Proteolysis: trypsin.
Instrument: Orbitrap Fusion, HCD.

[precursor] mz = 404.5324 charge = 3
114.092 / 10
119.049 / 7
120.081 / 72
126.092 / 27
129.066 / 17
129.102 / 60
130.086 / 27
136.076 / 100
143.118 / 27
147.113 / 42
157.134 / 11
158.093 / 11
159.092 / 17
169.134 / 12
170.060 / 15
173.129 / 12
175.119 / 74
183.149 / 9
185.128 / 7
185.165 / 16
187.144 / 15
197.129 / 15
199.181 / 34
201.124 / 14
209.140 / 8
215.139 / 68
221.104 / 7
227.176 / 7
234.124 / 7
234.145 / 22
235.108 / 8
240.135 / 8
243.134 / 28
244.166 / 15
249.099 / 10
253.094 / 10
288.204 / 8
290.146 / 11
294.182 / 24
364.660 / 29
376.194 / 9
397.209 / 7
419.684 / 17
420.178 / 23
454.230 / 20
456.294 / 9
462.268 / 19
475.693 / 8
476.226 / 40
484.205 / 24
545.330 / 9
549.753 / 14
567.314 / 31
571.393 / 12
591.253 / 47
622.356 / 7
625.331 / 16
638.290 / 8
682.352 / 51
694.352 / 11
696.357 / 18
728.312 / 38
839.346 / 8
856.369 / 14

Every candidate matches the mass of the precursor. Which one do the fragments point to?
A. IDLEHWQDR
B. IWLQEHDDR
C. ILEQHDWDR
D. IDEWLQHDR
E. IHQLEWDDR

Selected: C, ILEQHDWDR. The matched b and y ions number 3 for A, 3 for B, 9 for C, 3 for D and 4 for E.

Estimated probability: 99%
Labelled peaks:
175.119 y1
290.146 y2
476.226 y3
591.253 y4
728.312 y5
364.660 y5^2+
856.369 y6
549.753 y8^2+
227.176 b2
158.093 y1-NH3
839.346 y6-NH3
419.684 y6-H2O^2+
420.178 y6-NH3^2+
484.205 y7-H2O^2+
199.181 a2
159.092 immonium W